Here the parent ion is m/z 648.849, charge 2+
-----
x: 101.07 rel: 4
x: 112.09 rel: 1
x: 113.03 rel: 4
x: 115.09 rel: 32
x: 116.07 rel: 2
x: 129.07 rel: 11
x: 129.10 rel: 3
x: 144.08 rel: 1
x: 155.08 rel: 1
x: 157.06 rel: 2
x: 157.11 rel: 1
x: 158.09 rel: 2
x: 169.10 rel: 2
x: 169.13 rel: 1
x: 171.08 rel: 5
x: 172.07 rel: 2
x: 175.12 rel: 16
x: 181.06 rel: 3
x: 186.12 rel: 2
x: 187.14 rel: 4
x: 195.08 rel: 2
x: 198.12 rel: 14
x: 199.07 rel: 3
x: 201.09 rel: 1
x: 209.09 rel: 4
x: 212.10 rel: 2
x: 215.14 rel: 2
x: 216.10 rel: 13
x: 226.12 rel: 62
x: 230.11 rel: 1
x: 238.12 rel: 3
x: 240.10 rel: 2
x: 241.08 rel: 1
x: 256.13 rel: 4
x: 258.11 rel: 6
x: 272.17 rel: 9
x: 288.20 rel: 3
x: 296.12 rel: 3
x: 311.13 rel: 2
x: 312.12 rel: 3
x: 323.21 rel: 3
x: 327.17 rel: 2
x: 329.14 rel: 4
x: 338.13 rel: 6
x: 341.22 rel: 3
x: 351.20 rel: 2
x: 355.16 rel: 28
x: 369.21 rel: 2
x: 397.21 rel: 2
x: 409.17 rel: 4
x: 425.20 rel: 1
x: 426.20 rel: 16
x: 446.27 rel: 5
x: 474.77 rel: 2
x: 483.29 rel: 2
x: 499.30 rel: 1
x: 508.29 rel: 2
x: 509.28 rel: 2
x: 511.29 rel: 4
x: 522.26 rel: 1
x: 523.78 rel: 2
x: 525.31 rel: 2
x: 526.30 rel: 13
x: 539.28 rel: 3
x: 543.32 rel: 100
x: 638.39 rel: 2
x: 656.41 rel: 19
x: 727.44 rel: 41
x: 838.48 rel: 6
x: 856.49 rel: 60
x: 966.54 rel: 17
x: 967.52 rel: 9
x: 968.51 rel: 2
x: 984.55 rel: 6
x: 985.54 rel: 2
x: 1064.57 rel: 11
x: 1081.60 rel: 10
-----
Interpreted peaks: y1+ +R (175.12), y2+ +I (288.20), y4+ +GT (446.27), y5+ +P (543.32), y6+ +L (656.41), y7+ +A (727.44), y8+ +E (856.49), y9+ +Q (984.55), y10+ +P (1081.60), b2+ +TN (216.10), y1-H2O+ (157.11), y1-NH3+ (158.09), y5-H2O+ (525.31), y5-NH3+ (526.30), y6-H2O+ (638.39), y8-H2O+ (838.48), y9-H2O+ (966.54), y9-NH3+ (967.52), y10-NH3+ (1064.57), b2-NH3+ (199.07), b3-NH3+ (296.12), internal PG (155.08), internal TI-CO (187.14), internal PQ-CO (198.12), internal EA (201.09), internal NP (212.10), internal TI (215.14), internal PQ (226.12), internal QE-CO (230.11), internal PGT-H2O (238.12), internal QE-H2O (240.10), internal PGT (256.13), internal QE (258.11), internal QEA-H2O (311.13), internal QEA (329.14), internal PQE (355.16), internal LPGT (369.21), internal PQEA (426.20), internal PQEAL (539.28), Imm-Q (101.07), Imm-R-NH3 (112.09)
Proposed peptide: TNPQEALPGTIR
Chance of being right: 99%
Next best: none in contention
Formula: C55H93N17O19
Intensity explained: 79%
Protein's organism: Priestia megaterium
Measured neutral mass: 1295.683 Da

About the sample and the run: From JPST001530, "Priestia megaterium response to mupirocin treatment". Derived from Priestia megaterium NBRC 15308 = ATCC 14581. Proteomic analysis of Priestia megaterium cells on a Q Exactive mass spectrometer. Experimental condition: strain: NBRC 15308 (ATCC 14581). The proteins underwent trypsin digestion. Instrument = Q Exactive.